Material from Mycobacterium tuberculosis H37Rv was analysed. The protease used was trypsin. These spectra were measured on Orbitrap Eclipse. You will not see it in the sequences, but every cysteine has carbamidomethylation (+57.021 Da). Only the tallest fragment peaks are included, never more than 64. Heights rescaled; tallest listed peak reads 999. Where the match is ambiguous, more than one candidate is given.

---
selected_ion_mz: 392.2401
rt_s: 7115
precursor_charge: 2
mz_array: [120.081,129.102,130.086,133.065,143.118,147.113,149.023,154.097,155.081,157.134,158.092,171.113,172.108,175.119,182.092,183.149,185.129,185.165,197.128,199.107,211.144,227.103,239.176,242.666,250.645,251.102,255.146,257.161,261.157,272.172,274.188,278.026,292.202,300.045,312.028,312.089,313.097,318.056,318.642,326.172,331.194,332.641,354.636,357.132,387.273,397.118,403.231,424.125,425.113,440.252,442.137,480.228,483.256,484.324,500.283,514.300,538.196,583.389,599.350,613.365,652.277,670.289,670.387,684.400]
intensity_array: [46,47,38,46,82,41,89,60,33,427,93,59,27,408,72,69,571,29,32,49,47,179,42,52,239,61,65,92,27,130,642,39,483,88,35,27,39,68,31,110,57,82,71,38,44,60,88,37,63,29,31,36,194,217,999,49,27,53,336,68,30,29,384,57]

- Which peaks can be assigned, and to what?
  175.12 [y1 +R]; 274.19 [y2 +V]; 403.23 [y3 +E]; 500.28 [y4 +P]; 250.65 [y4++]; 599.35 [y5 +V]; 670.39 [y6 +A]; 185.13 [b2 +IA]; 158.09 [y1-NH3]; 257.16 [y2-NH3]; 483.26 [y4-NH3]; 157.13 [a2]; 143.12 [int(AV-CO)]; 171.11 [int(AV)]; 197.13 [int(VP)]; 199.11 [int(PE-CO)]; 227.10 [int(PE)]; 326.17 [int(VPE)]

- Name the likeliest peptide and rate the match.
  IAVPEVR
How sure: secure